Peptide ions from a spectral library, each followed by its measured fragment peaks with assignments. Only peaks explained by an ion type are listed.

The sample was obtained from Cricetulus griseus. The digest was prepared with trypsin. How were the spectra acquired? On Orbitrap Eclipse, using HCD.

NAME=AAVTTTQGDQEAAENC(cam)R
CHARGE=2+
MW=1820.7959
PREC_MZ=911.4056
|m/z|norm. int. %|ion|
|---|---|---|
|175.119|6|y(1)|
|183.112|4|int VT-H2O|
|201.123|9|int VT|
|230.114|3|int TQ|
|242.150|21|b(3)|
|254.148|4|int AVT-H2O|
|272.159|5|int AVT|
|325.187|12|b(4)-H2O|
|335.151|8|y(2)|
|343.197|21|b(4)|
|426.233|14|b(5)-H2O|
|444.244|4|b(5)|
|449.192|22|y(3)|
|527.283|11|b(6)-H2O|
|578.232|26|y(4)|
|639.261|4|y(11)^2+|
|649.270|27|y(5)|
|689.786|8|y(12)^2+|
|720.308|36|y(6)|
|731.298|4|y(13)-H2O^2+|
|790.833|6|y(14)^2+|
|831.361|5|y(15)-H2O^2+|
|849.351|26|y(7)|
|960.383|6|y(8)-NH3|
|977.409|29|y(8)|
|1092.435|17|y(9)|
|1132.437|4|y(10)-NH3|
|1149.455|100|y(10)|
|1259.507|7|y(11)-H2O|
|1260.478|19|y(11)-NH3|
|1277.519|41|y(11)|
|1361.548|6|y(12)-NH3|
|1378.560|54|y(12)|
|1462.580|4|y(13)-NH3|
|1479.611|38|y(13)|
|1580.665|27|y(14)|
Confidence: 99%